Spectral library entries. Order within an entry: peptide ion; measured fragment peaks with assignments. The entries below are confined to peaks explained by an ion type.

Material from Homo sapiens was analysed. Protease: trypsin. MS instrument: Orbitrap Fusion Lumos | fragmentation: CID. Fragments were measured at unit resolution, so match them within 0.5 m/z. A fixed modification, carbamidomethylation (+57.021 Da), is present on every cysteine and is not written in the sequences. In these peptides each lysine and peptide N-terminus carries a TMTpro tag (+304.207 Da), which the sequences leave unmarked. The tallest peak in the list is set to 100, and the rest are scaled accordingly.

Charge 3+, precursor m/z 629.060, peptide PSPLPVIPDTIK
439.5	100	b6-H2O²⁺ or y5²⁺
448.6	18	b6²⁺
451.4	50	y1
461.4	6	a2
495.9	9	y6²⁺ or b7-H2O²⁺
505.1	80	b7²⁺
553.5	3	b8²⁺
564.5	12	y2
565.5	3	y2 M+1
594.0	50	y8²⁺
623.1	10	prec-H2O³⁺
652.4	3	b10-H2O²⁺
661.5	19	b10²⁺
665.5	2	y3
681.5	2	b4-H2O
699.5	10	b4
709.2	54	b11-H2O²⁺
718.1	40	b11²⁺
859.5	5	y5-H2O
877.5	37	y5
878.6	10	y5 M+1
895.5	10	b6
896.6	4	b6 M+1
1008.7	30	b7
1009.7	22	b7 M+1
Estimated probability: 0.99